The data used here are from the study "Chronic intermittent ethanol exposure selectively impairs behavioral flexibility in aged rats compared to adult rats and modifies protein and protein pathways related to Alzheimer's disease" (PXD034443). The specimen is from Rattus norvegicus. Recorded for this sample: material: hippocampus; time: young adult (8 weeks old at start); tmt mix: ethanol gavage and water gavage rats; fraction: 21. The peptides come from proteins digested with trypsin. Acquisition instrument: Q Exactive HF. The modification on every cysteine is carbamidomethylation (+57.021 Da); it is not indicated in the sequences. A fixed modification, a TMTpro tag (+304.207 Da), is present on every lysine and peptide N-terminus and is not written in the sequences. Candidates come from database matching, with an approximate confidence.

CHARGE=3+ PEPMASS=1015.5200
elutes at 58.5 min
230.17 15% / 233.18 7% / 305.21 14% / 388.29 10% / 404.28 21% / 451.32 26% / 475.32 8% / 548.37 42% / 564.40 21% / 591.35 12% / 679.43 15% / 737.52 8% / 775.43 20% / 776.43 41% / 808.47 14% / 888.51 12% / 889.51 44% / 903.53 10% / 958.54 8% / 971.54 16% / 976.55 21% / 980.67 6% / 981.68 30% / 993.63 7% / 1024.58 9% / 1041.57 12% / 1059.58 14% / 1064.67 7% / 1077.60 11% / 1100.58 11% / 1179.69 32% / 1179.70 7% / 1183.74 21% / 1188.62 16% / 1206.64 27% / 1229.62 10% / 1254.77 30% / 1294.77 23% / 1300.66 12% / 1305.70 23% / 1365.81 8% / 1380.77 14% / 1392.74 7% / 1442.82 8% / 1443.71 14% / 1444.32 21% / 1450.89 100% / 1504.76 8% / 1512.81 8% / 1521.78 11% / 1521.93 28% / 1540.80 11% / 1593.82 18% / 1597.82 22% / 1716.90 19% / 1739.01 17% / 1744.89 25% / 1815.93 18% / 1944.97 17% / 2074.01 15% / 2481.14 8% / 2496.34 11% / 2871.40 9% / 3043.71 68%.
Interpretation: KQQADSNCGFAEEYEDLK, probability 99%
PTMs: only the fixed ones; Chemical formula: C113[13C]21H209N27[15N]6O44S; Error: +0.1 ppm; Share of listed intensity explained: 31%; Cleavages seen: 15 of 17; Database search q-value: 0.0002; Measured neutral mass: 3043.538 Da
Matched peaks: 305.21 whole tag, 451.32 y1, 564.40 y2, 679.43 y3, 737.52 b1, 808.47 y4, 971.54 y5, 993.63 b3, 1064.67 b4, 1100.58 y6, 1179.69 b5, 1229.62 y7, 1300.66 y8, 1380.77 b7, 1504.76 y10, 1512.81 a8, 1540.80 b8, 1597.82 b9, 1716.90 a10, 1744.89 b10, 1815.93 b11, 1944.97 b12, 2074.01 b13, 2481.14 b16